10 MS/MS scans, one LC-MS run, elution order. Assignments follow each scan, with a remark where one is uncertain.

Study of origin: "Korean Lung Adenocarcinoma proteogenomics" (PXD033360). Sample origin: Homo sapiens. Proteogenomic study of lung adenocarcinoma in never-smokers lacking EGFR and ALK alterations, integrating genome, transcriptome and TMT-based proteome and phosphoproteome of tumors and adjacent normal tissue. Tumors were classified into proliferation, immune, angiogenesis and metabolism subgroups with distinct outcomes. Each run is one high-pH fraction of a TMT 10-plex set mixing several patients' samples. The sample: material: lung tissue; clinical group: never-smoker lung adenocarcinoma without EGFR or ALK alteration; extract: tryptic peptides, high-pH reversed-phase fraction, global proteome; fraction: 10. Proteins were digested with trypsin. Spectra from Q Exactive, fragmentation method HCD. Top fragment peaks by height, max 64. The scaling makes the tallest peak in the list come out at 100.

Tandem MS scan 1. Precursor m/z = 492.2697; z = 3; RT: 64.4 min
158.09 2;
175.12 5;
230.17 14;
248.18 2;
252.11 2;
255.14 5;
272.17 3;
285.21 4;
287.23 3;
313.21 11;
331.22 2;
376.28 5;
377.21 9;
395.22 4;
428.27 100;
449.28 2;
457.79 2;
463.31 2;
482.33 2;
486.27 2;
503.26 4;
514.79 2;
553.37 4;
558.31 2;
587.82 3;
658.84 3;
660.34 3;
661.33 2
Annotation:
- 230.17: cleaved tag
- 175.12: y1
- 255.14: y2-NH3
- 503.26: y5
- 553.37: b3-NH3
- 272.17: y2
- 482.33: b2-NH3
- 661.33: y7
- 158.09: y1-NH3
- 514.79: b8++
- 558.31: b9++
Likeliest peptide: [+229.1629]-IRAENGTGSSPR selected as M+1
ID confidence: 99%
Next best: nothing close
Elemental formula: C57[13C]4H105N20[15N]O21
Theoretical neutral mass: 1472.7898 Da
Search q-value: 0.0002

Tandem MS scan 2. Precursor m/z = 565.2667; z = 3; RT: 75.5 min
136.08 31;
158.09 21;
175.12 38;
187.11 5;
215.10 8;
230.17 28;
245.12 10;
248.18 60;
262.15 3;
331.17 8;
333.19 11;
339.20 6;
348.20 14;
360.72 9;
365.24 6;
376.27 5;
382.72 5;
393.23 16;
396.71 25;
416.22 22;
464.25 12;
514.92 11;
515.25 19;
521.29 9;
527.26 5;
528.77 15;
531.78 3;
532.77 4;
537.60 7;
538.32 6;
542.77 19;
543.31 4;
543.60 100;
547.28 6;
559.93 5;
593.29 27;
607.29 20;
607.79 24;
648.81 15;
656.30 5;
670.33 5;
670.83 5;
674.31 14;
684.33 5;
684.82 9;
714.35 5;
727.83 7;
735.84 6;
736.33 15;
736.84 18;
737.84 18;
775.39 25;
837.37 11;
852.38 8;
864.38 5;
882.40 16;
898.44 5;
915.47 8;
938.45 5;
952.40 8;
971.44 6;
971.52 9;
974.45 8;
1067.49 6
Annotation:
- 543.60: precursor-CH4SO+++
- 175.12: y1
- 136.08: imm. Y
- 230.17: cleaved tag
- 396.71: b4++
- 775.39: b4-NH3
- 607.79: b7++ M+1
- 416.22: y4-CH4SO
- 158.09: y1-NH3
- 607.29: b7++
- 542.77: b6++
- 393.23: b1
- 674.31: y6-CH4SO
- 333.19: y3
- 837.37: y7-CH4SO
- 245.12: y2-NH3
- 521.29: b2
- 952.40: y8-CH4SO
- 365.24: a1
- 339.20: b3++
- 1067.49: b6-NH3
- 938.45: b5-NH3
- 262.15: y2
Likeliest peptide: [+229.1629]-YQRDYEEM[+15.9949]ASR selected as M+1
ID confidence: 99%
Next best: nothing close
Elemental formula: C68[13C]4H110N19[15N]O25S
Theoretical neutral mass: 1691.7776 Da
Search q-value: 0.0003

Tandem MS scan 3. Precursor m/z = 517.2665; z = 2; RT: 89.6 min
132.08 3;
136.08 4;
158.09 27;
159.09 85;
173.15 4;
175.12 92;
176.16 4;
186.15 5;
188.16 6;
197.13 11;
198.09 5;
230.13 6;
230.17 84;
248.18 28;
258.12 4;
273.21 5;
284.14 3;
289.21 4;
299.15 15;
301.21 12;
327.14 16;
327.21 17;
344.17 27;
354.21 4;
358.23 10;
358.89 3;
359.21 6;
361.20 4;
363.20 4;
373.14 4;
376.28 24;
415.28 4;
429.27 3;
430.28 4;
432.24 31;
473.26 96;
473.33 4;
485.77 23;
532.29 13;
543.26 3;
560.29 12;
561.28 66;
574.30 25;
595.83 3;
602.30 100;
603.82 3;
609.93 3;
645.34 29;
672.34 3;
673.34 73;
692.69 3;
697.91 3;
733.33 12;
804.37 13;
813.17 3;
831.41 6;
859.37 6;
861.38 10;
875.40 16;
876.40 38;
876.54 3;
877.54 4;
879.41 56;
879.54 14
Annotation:
- 602.30: b4
- 473.26: b3
- 175.12: y1
- 159.09: imm. W
- 230.17: cleaved tag
- 673.34: b5
- 561.28: y4
- 432.24: y3
- 645.34: a5
- 158.09: y1-NH3
- 344.17: y2-NH3
- 574.30: a4
- 301.21: b1
- 733.33: y6
- 358.23: b2
- 230.13: internal AW-CO
- 273.21: a1
- 258.12: internal AW
- 373.14: internal GDEA
- 361.20: y2
- 543.26: y4-H2O
Likeliest peptide: [+229.1629]-AGDEAWR
ID confidence: 99%
Next best: nothing close
Elemental formula: C42[13C]4H69N12[15N]O14
Theoretical neutral mass: 1032.5191 Da
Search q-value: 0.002

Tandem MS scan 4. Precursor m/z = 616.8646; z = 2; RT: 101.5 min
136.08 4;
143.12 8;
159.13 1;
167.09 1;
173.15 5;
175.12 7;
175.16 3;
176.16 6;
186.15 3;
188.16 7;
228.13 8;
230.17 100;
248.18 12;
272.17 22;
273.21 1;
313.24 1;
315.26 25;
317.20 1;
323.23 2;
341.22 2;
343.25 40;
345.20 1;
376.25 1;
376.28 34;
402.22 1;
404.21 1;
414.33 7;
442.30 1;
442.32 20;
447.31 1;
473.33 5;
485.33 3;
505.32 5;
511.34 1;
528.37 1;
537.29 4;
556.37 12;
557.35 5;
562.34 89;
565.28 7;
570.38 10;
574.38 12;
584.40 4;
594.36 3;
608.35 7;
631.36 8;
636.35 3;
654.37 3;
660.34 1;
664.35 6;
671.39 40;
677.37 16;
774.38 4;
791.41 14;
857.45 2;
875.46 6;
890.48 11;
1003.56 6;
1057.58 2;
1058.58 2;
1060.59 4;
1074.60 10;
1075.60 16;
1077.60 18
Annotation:
- 230.17: cleaved tag
- 562.34: y3
- 671.39: b4
- 343.25: b1
- 376.28: y1
- 315.26: a1
- 442.32: b2
- 677.37: y4
- 791.41: y5
- 556.37: b3
- 890.48: y6
- 414.33: a2
- 608.35: precursor-NH3++
- 505.32: y2
- 774.38: y5-NH3
- 654.37: b4-NH3
- 857.45: b6
- 528.37: a3
- 660.34: y4-NH3
Likeliest peptide: [+229.1629]-LVNN[+0.9840]GEK[+229.1629]
ID confidence: 99%
Next best: nothing close
Elemental formula: C48[13C]8H95N11[15N]2O17
Theoretical neutral mass: 1231.7178 Da
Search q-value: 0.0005

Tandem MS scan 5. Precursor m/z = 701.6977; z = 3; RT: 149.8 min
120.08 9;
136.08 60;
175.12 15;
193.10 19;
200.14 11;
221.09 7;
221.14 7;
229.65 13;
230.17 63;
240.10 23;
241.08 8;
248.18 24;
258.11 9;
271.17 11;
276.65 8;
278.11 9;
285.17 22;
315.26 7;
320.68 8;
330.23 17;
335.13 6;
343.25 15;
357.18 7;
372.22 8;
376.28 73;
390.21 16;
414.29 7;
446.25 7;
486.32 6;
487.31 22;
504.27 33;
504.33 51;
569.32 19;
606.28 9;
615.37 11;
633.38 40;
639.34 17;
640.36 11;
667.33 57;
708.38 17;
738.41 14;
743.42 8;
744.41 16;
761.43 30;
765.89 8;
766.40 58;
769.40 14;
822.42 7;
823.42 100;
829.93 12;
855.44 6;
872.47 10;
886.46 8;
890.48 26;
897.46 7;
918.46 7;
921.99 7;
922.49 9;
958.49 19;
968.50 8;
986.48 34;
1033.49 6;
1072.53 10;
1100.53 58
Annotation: -
Likeliest peptide: no reliable match

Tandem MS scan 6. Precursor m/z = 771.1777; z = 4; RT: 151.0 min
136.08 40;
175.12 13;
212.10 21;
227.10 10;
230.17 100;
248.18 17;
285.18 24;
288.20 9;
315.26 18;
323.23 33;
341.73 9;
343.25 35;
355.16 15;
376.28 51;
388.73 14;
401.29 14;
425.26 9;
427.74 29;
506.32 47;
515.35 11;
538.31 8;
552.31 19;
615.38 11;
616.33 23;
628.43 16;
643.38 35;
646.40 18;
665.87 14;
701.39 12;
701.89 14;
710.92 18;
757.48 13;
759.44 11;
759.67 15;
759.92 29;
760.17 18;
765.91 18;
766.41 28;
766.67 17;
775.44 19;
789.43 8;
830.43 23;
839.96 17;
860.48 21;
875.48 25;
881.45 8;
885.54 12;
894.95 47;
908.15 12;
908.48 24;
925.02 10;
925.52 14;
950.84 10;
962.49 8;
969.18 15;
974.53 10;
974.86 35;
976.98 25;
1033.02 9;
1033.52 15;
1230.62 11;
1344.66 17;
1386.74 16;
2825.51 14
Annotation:
- 230.17: cleaved tag
- 376.28: y1
- 894.95: b13++
- 506.32: b2
- 136.08: imm. Y
- 343.25: b1
- 323.23: y3++
- 766.41: precursor-NH3++++
- 875.48: y12++
- 830.43: b12++
- 616.33: b8++
- 860.48: b5-NH3
- 775.44: y10++
- 552.31: b7++
- 315.26: a1
- 646.40: y8++
- 765.91: b11++
- 710.92: y9++
- 839.96: y11++
- 628.43: y3-NH3
- 355.16: internal PEQ
- 1033.52: b15++ M+1
- 701.89: b10++ M+1
- 388.73: b4++
- 925.52: y13++ M+1
- 665.87: b9++
- 757.48: y4-NH3
- 885.54: y5-NH3
- 701.39: b10++
- 759.44: b4-NH3
- 515.35: y2-NH3
- 227.10: internal PE
- 925.02: y13++
- 1033.02: b15++
Likeliest peptide: [+229.1629]-LYNRTPEQVAEEEYLLQELRK[+229.1629] selected as M+2
ID confidence: 99%
Next best: nothing close
Elemental formula: C132[13C]8H225N33[15N]2O42
Theoretical neutral mass: 3078.6755 Da
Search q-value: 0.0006

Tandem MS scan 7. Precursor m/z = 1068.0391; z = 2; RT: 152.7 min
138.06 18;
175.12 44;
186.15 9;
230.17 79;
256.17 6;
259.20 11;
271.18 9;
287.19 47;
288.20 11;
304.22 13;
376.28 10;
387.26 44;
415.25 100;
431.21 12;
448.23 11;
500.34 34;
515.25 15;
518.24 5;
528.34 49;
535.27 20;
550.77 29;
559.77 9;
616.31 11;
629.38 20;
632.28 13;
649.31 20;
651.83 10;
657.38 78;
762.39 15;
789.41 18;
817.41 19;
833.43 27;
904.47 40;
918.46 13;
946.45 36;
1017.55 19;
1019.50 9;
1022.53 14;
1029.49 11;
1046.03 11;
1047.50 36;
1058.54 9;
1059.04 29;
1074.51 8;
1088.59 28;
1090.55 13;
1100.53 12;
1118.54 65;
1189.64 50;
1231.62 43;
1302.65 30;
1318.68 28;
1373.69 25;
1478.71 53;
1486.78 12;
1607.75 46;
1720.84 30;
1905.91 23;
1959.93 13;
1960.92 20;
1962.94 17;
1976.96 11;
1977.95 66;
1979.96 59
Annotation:
- 415.25: b2
- 230.17: cleaved tag
- 657.38: b4
- 1118.54: b8
- 1478.71: y13
- 1189.64: y11
- 528.34: b3
- 287.19: b1
- 1607.75: y14
- 387.26: a2
- 175.12: y1
- 1231.62: b9
- 904.47: y8
- 1047.50: b7
- 946.45: b6
- 500.34: a3
- 1302.65: b10
- 1720.84: y15
- 1059.04: precursor-H2O++
- 1318.68: y12
- 1088.59: y10
- 833.43: y7
- 1373.69: b11
- 629.38: a4
- 535.27: y4
- 649.31: y5
- 1017.55: y9
- 817.41: b5
- 789.41: a5
- 762.39: y6
- 632.28: y5-NH3
- 918.46: a6
- 1090.55: a8
- 1486.78: b12
- 1100.53: b8-H2O
- 431.21: y3-NH3
- 288.20: y2
- 259.20: a1
- 448.23: y3
- 1029.49: b7-H2O
- 271.18: y2-NH3
- 1019.50: a7
- 256.17: internal AIA
- 518.24: y4-NH3
Likeliest peptide: [+229.1629]-GQLEC[+57.0215]ETAIAALNSC[+57.0215]LR
ID confidence: 99%
Next best: nothing close
Elemental formula: C85[13C]4H152N25[15N]O30S2
Theoretical neutral mass: 2134.0714 Da
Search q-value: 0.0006

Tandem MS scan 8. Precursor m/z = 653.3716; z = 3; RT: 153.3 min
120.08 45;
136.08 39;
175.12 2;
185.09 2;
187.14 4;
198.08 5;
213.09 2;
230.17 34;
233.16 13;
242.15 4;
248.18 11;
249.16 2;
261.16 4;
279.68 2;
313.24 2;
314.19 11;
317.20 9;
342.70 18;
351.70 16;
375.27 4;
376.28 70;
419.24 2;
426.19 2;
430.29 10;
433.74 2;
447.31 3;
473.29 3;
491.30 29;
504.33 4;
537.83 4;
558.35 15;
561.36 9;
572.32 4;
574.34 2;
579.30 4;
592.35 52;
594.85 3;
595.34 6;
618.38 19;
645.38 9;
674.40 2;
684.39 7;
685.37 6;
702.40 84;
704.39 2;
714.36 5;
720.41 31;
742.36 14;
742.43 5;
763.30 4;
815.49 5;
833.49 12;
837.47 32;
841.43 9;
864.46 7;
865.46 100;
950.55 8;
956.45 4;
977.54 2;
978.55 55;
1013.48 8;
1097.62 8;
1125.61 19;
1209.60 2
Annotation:
- 865.46: b6
- 702.40: b5
- 376.28: y1
- 978.55: b7
- 592.35: y3
- 120.08: imm. F
- 136.08: imm. Y
- 230.17: cleaved tag
- 837.47: a6
- 720.41: y4
- 491.30: y2
- 1125.61: b8
- 351.70: y4-H2O++
- 558.35: b3
- 233.16: internal LF-CO
- 833.49: y5
- 430.29: b2
- 645.38: b4
- 317.20: b1
- 950.55: a7
- 1097.62: a8
- 684.39: b5-H2O
- 685.37: b5-NH3
- 815.49: y5-H2O
- 261.16: internal LF
- 242.15: internal LQ
- 473.29: y2-H2O
- 674.40: a5
- 574.34: y3-H2O
Likeliest peptide: [+229.1629]-SLQSGYLFIQTDK[+229.1629]
ID confidence: 99%
Next best: nothing close
Elemental formula: C84[13C]8H146N18[15N]2O26
Theoretical neutral mass: 1957.0926 Da
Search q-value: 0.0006

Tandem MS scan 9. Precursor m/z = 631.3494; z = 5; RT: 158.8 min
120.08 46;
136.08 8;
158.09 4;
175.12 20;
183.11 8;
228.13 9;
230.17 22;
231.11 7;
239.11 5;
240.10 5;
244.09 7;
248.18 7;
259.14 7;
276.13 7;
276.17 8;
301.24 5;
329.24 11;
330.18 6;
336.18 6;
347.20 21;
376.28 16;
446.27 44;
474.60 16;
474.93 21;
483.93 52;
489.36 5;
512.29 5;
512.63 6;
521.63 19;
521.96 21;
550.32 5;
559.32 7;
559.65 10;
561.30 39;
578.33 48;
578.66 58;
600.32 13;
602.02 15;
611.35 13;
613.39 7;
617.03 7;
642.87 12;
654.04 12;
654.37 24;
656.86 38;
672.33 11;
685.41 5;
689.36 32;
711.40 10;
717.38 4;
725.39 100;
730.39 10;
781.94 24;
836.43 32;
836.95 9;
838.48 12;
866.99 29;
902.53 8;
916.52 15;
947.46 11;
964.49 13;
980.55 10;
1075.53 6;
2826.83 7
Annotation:
- 725.39: b10++
- 578.66: b13+++ M+1
- 483.93: b10+++
- 578.33: b13+++
- 120.08: imm. F
- 446.27: y4
- 561.30: y5
- 656.86: b9++
- 836.43: y7
- 689.36: y6
- 866.99: b13++
- 781.94: b11++
- 654.37: b15+++ M+1
- 230.17: cleaved tag
- 347.20: y3
- 521.96: b11+++ M+1
- 175.12: y1
- 521.63: b11+++
- 916.52: b14++
- 611.35: b14+++
- 600.32: b8++
- 964.49: y8
- 838.48: b12++
- 654.04: b15+++
- 947.46: y8-NH3
- 672.33: y6-NH3
- 329.24: b1
- 559.65: b12+++ M+1
- 980.55: b15++
- 228.13: internal VQ
- 276.17: y2
- 259.14: y2-NH3
- 559.32: b12+++
- 276.13: internal QF
- 244.09: internal QD
- 330.18: y3-NH3
- 336.18: y6-H2O++
- 1075.53: y9-NH3
- 301.24: a1
- 239.11: internal HT
- 158.09: y1-NH3
Likeliest peptide: [+229.1629]-VHTAFERELHLLGVQVQQFQDVATR selected as M+2
ID confidence: 99%
Next best: nothing close
Elemental formula: C138[13C]4H225N40[15N]O40
Theoretical neutral mass: 3149.6937 Da
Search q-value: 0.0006

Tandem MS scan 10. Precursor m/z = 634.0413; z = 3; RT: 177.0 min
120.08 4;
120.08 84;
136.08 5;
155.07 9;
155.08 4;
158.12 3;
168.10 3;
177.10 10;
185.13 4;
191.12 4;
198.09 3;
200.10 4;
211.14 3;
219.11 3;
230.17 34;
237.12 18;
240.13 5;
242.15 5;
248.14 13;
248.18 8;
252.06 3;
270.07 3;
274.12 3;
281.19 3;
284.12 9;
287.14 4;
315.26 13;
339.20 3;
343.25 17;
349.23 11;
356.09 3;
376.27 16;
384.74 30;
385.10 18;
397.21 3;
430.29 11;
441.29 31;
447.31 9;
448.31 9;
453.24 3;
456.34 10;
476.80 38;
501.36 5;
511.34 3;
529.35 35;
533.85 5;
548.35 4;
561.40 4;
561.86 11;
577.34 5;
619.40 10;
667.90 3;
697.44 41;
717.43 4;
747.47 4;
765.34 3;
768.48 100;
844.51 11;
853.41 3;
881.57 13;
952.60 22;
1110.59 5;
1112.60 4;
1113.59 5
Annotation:
- 768.48: b6
- 120.08: imm. F
- 697.44: b5
- 529.35: b3
- 230.17: cleaved tag
- 952.60: b8
- 237.12: y2
- 343.25: b1
- 315.26: a1
- 881.57: b7
- 430.29: b2
- 240.13: internal PAA
- 242.15: internal ALG
- 501.36: a3
- 200.10: internal GAA
- 185.13: internal AL
- 287.14: internal GSAA
- 511.34: b3-H2O
- 339.20: internal VPAA
- 219.11: y2-H2O
Likeliest peptide: [+229.1629]-LSVPAALALGSAALGAAFA
ID confidence: 90%
Next best: nothing close
Elemental formula: C85[13C]4H147N20[15N]O24
Theoretical neutral mass: 1899.1032 Da
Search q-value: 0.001